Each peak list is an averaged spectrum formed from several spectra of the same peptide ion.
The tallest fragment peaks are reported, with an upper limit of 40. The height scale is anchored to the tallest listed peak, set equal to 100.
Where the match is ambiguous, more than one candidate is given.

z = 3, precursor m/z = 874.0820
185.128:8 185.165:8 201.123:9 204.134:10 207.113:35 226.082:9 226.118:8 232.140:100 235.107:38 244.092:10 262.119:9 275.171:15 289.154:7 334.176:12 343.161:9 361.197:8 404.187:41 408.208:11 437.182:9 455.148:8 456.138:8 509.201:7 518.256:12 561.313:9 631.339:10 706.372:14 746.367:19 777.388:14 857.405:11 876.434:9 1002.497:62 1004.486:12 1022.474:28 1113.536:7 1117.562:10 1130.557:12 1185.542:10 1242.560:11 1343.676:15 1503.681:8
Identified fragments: 235.107 -> b2, 207.113 -> a2, 1022.474 -> y9, 746.367 -> y7, 275.171 -> y3, 1004.486 -> b10, 334.176 -> b3, 518.256 -> y5, 1242.560 -> y11, 857.405 -> y8-H2O, 204.134 -> y2, 631.339 -> y6, 1185.542 -> y10, 1117.562 -> b11, 343.161 -> int. DLN, 1503.681 -> y13
Likeliest peptide: AYVTGGVNQNIFNGYFEDLNEAGK 0.99
Mods: none | Theoretical neutral mass: 2619.2241 Da | Bond coverage: 12 of 23

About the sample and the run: The sample originates from Escherichia coli. Fragmentation method: HCD.